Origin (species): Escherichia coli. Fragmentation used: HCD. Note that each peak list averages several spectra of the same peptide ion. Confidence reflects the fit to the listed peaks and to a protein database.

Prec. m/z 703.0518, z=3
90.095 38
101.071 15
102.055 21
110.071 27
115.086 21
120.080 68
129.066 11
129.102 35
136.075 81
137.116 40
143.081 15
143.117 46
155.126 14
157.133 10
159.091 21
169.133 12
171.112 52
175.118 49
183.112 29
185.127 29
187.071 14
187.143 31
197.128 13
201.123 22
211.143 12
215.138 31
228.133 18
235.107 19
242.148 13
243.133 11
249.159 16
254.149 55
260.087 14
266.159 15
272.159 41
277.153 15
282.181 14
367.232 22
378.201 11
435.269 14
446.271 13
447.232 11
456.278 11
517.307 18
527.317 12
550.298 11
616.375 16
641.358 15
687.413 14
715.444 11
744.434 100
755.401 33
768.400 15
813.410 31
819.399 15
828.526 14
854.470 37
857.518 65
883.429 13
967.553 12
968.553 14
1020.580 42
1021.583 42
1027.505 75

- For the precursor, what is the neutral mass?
  2106.134 Da, the result of (m/z minus 1.00728) times 3.

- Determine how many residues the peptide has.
  The peptide is 19 residues long.

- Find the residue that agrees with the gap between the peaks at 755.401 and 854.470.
  A gap of 99.069 fits valine (V), residue mass 99.068.

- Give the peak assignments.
  - 185.127: y1
- 456.278: y4
- 527.317: y5
- 641.358: y6
- 755.401: y7
- 378.201: y7^2
- 854.470: y8
- 967.553: y9
- 813.410: b7
- 1027.505: b9
- 102.055: Imm-E
- 120.080: Imm-F
- 968.553: y9 isotope

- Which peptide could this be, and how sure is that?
  IR(+10)AEFGEVDILVNNAGITR(+10)
Est. probability: 99%

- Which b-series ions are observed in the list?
  b7 and b9.

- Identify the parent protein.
  3-oxoacyl-[acyl-carrier-protein] reductase FabG (fabG, P0AEK2), residues 73 to 91.

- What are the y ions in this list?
  y1, y4, y5, y6, y7, y8 and y9.